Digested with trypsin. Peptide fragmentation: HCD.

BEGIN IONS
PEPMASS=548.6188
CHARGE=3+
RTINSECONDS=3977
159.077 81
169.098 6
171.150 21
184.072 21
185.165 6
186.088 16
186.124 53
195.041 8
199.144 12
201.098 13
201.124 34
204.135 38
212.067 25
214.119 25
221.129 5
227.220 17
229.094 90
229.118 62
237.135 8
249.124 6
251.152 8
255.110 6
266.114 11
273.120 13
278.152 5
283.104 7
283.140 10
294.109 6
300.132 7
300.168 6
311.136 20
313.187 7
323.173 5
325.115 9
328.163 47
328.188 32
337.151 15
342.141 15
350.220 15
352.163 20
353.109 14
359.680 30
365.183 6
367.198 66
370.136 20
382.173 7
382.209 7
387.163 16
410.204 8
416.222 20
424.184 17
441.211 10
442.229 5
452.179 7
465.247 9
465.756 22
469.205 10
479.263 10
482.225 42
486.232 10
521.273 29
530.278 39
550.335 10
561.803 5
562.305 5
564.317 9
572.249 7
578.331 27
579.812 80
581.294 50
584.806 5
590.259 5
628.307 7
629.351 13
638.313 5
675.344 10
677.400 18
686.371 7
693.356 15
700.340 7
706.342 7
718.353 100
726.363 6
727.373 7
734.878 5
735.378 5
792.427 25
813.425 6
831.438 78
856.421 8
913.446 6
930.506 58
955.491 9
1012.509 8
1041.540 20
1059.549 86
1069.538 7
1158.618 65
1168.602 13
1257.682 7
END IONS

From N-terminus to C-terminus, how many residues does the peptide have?
Number of residues: 15.

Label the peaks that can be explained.
204.135 (y2 +GK), 367.198 (y3 +Y), 482.225 (y4 +D), 581.294 (y5 +V), 718.353 (y6 +H), 359.680 (y6^2), 831.438 (y7 +L), 416.222 (y7^2), 930.506 (y8 +V), 465.756 (y8^2), 1059.549 (y9 +E), 530.278 (y9^2), 1158.618 (y10 +V), 579.812 (y10^2), 1257.682 (y11 +V), 629.351 (y11^2), 686.371 (y12^2 +N), 159.077 (b2 +SA), 273.120 (b3 +N), 387.163 (b4 +N), 486.232 (b5 +V), 186.124 (y2-H2O), 700.340 (y6-H2O), 1041.540 (y9-H2O), 521.273 (y9-H2O^2), 734.878 (y13-NH3^2), 255.110 (b3-H2O), 370.136 (b4-NH3), 469.205 (b5-NH3), 171.150 (VV-CO internal), 186.088 (AN internal), 199.144 (VV internal), 201.098 (NN-CO internal), 201.124 (VE-CO internal), 214.119 (NV internal), 229.094 (NN internal), 229.118 (VE internal), 237.135 (HV internal), 251.152 (LH internal), 300.132 (ANN internal), 313.187 (NVV internal), 328.163 (NNV internal), 328.188 (VVE internal), 350.220 (VLH internal), 352.163 (HVD internal), 442.229 (NVVE internal), 465.247 (LHVD internal), 479.263 (EVLH internal), 735.378 (y13-NH3^2+i)

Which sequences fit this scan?
SANNVVEVLHVDYGK
Confidence in the match: very strong, 99%